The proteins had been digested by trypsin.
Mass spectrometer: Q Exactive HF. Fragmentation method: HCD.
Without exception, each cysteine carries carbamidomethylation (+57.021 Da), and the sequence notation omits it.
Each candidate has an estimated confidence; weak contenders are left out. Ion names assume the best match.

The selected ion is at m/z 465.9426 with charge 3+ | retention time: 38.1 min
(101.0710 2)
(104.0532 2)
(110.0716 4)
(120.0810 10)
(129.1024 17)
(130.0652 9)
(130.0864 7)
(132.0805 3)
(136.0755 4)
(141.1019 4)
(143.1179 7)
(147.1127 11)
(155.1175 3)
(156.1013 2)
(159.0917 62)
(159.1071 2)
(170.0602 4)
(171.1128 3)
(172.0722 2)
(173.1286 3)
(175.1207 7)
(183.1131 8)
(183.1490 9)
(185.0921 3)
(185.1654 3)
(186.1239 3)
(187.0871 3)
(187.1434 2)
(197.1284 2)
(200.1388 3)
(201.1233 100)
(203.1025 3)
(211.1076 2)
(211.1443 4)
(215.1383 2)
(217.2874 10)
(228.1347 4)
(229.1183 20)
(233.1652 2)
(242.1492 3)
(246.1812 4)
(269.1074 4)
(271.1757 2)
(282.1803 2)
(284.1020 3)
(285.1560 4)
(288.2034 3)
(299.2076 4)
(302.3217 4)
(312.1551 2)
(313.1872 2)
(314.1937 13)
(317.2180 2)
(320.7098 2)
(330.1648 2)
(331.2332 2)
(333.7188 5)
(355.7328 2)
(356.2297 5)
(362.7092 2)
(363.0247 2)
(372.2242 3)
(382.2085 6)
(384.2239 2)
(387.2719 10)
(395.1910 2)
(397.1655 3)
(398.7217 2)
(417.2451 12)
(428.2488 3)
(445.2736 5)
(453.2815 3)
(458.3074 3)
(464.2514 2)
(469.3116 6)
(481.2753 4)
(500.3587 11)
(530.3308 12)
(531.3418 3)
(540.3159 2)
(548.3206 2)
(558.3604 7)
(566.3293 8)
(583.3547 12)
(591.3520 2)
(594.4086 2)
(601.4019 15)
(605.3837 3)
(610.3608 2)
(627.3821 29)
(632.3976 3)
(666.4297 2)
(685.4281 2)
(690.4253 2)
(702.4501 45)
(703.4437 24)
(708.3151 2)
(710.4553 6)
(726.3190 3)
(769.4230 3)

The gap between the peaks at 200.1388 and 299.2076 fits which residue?
The two peaks differ by 99.0688; this matches valine (V), residue mass 99.0684.

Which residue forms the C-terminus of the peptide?
Lysine, K.

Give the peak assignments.
147.1127,y1
246.1812,y2
417.2451,y4
530.3308,y5
627.3821,y6
314.1937,y6^2
464.2514,y8^2
200.1388,b2
299.2076,b3
356.2297,b4
469.3116,b5
583.3547,b6
129.1024,y1-H2O
130.0864,y1-NH3
610.3608,y6-NH3
398.7217,y7-NH3^2
183.1131,b2-NH3
282.1803,b3-NH3
141.1019,b3-H2O^2
566.3293,b6-NH3
228.1347,internal AVG
285.1560,internal GLN
382.2085,internal PIGN
384.2239,internal VGLN
481.2753,internal PIGNV
159.0917,imm W

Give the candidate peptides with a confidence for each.
KAVGLNWPIGNVK
Estimated confidence: confident, 99%
Looks chimeric with: DITTIVLR, 2+, precursor 465.78. Ions: y1 175.1207, b2 229.1183, y2 288.2034, b3 330.1648, y3 387.2719, y4 500.3587, y5 601.4019, y6 702.4501